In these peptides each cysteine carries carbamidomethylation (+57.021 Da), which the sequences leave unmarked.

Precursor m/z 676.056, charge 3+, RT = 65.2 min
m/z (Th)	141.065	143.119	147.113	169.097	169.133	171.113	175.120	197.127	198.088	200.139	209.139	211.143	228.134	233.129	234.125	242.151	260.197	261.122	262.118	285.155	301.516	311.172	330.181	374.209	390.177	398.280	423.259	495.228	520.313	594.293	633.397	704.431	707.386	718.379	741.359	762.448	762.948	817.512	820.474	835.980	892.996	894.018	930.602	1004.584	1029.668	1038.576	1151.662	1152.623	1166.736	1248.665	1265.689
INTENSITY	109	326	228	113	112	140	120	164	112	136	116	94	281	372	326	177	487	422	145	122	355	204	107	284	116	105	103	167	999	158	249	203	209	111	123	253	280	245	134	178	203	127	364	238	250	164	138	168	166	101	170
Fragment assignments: 520.31 -> y4, 260.20 -> y2, 930.60 -> y8, 374.21 -> int LPY, 762.95 -> y15²⁺ iso1, 762.45 -> y15²⁺, 1029.67 -> y9, 633.40 -> y5, 817.51 -> y7, 147.11 -> y1, 704.43 -> y6, 893.00 -> y17²⁺, 835.98 -> y16²⁺, 242.15 -> b3, 1166.74 -> y10, 262.12 -> int FGG, 285.16 -> int GIN, 423.26 -> y3
Top candidate: AGINFGGSGVHVLLALPYIK - 99%
Mods: none | Chemical formula: C96H152N24O24 | Calculated mass: 2025.1411 Da | Explained intensity: 46% | Bond coverage: 13 of 19 | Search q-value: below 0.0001

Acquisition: The sample derives from Streptomyces peucetius subsp. caesius. The industrial Streptomyces peucetius strain G001 was engineered with aclarubicin and rhodomycin pathway genes and a dnrS deletion to produce N,N-dimethylated anthracyclines. Label-free quantitative proteomics of the engineered strain MAG304, grown in E1 medium and harvested after 2, 3 or 4 days, was used to check whether the P450 DoxA is abundant enough. Protein cleavage by trypsin. Instrument = Q Exactive HF; fragmentation = HCD.